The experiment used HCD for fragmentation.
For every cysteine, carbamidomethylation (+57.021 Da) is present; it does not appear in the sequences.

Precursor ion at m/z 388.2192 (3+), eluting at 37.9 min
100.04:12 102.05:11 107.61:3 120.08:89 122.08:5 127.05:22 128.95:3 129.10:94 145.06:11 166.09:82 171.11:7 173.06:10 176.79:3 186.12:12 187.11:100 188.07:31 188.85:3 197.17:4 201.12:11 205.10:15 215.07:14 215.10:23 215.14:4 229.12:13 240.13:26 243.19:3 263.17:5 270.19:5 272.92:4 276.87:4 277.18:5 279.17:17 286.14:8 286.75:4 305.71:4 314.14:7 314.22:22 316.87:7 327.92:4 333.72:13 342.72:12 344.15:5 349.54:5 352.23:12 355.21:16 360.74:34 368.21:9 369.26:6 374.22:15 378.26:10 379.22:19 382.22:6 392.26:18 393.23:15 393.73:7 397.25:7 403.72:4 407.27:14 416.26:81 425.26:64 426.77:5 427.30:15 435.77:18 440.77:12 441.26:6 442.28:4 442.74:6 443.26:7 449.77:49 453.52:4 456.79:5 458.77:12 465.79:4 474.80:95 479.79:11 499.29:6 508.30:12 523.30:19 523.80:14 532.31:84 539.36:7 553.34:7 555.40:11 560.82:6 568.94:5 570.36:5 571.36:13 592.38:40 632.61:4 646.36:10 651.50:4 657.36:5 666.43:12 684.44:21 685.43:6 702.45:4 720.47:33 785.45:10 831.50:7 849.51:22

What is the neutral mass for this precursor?
M = (m/z − 1.00728) × 3 = 1161.636 Da.

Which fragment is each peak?
166.09  y1
279.17  y2
407.27  y3
592.38  y5
720.47  y6
360.74  y6^2
849.51  y7
425.26  y7^2
474.80  y8^2
316.87  y8^3
532.31  y9^2
355.21  y9^3
100.04  b1
215.07  b2
314.14  b3
286.14  b5^2
442.74  b8^2
499.29  b9^2
352.23  y6-17^2
416.26  y7-18^2
465.79  y8-18^2
523.30  y9-18^2
523.80  y9-17^2
186.12  int KG
187.11  int DV-28
201.12  int VE-28
215.10  int DV
229.12  int VE
314.22  int KGK
427.30  int GKKI
443.26  int EKGK
102.05  Imm-E
120.08  Imm-F

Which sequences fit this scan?
(+42.01)-GDVEKGKKIF [99%]